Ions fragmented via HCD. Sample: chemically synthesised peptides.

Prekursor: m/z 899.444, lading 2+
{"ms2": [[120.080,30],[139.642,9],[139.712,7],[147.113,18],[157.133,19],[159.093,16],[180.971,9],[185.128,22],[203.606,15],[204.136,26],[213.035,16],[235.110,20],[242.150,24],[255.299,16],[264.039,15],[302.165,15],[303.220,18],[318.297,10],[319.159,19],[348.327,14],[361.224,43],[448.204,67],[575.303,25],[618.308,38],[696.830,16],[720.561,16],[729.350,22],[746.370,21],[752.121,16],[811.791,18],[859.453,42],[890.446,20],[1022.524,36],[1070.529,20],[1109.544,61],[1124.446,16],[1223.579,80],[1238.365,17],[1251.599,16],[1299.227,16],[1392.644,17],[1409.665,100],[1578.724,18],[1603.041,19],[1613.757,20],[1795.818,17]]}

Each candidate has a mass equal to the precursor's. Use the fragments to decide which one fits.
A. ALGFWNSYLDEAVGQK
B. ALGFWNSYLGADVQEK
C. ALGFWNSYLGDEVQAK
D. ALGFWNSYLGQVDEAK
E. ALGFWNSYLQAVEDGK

E
Counting the matched b and y ions gives 11 for A, 12 for B, 11 for C, 11 for D and 16 for E.

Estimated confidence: firm, 99%
Ion assignments: 120.080 (immonium F) | 147.113 (y1) | 157.133 (a2) | 159.093 (immonium W) | 185.128 (b2) | 204.136 (y2) | 242.150 (b3) | 319.159 (y3) | 448.204 (y4) | 575.303 (b5) | 618.308 (y6) | 696.830 (y12-17^2+) | 729.350 (y7-17) | 746.370 (y7) | 859.453 (y8) | 890.446 (precursor-18^2+) | 1022.524 (y9) | 1109.544 (y10) | 1223.579 (y11) | 1251.599 (b11) | 1392.644 (y12-17) | 1409.665 (y12) | 1613.757 (y14)